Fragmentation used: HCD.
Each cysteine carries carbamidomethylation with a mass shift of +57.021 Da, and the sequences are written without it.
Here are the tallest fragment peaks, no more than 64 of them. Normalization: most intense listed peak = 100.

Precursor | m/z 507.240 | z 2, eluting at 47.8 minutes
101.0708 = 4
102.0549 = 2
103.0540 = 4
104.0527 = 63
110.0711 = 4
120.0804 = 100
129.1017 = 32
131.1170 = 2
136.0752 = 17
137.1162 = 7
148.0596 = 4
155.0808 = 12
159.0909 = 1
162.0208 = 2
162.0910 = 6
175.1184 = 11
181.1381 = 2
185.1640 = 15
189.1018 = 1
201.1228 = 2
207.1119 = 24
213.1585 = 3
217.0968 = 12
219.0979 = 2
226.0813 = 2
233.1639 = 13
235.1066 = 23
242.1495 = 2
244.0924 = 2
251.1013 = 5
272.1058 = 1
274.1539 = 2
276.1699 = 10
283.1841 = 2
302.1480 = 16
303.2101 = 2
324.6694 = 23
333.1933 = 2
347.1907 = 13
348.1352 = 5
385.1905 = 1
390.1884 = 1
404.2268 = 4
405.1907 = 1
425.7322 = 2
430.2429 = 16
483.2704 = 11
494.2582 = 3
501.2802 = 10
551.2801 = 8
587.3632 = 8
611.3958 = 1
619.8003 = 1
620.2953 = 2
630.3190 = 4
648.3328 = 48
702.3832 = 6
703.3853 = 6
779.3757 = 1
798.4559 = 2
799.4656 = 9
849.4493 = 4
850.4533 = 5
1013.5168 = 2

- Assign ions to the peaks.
  148.0596 = y1; 219.0979 = y2; 347.1907 = y3; 494.2582 = y4; 551.2801 = y5; 648.3328 = y6; 324.6694 = y6^2; 779.3757 = y7; 390.1884 = y7^2; 235.1066 = b2; 630.3190 = y6-H2O; 217.0968 = b2-H2O; 348.1352 = b3-H2O; 207.1119 = a2; 155.0808 = internal PG; 276.1699 = internal FK; 302.1480 = internal PGF; 333.1933 = internal GFK; 404.2268 = internal GFKA; 430.2429 = internal PGFK; 501.2802 = internal PGFKA; 102.0549 = imm E; 104.0527 = imm M; 120.0804 = imm F

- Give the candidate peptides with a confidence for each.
  1. FSMPGFKAE - high

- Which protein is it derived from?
  Neuroblast differentiation-associated protein AHNAK (AHNAK, Q09666), residues 885 to 893.

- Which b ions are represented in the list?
  b2.